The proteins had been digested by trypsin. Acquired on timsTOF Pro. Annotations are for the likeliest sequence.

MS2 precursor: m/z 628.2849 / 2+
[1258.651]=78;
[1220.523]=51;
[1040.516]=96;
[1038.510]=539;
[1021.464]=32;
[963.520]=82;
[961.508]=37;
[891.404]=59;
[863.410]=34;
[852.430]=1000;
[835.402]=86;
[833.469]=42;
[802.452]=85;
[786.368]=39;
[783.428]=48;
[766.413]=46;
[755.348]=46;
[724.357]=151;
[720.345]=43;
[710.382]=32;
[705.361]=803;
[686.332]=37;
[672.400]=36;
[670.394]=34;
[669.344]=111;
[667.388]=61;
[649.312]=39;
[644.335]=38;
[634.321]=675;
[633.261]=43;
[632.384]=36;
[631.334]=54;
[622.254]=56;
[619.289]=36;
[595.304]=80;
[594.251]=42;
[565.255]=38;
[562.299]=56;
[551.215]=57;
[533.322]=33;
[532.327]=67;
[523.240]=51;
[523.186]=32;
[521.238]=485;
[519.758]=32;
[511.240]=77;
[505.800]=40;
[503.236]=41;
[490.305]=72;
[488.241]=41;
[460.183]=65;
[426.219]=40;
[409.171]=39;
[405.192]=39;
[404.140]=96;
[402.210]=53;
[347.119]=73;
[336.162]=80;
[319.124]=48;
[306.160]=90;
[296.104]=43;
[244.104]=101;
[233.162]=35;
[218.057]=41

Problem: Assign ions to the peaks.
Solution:
mz,ion
521.238,y5
634.321,y6
705.361,y7
852.430,y8
1038.510,y9
519.758,y9²⁺
218.057,b2
404.140,b3
551.215,b4
622.254,b5
503.236,y5-H2O
835.402,y8-NH3
511.240,y9-NH3²⁺
594.251,a5
619.289,p-H2O²⁺
319.124,C[+57.0215]W-CO internal
347.119,C[+57.0215]W internal
405.192,WFA internal

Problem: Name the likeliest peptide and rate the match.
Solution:
  GC[+57.0215]WFALGEMGK [very strong, 99%]

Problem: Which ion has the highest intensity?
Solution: m/z 852.430 is due to y8, that is, the last 8 residues (FALGEMGK), charge 1+.

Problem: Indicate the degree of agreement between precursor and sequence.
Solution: m/z (calc) = 628.2836; error = +2.1 ppm.

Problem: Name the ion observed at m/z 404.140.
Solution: m/z 404.140 represents b3, namely the first 3 residues (GCW), charge 1+.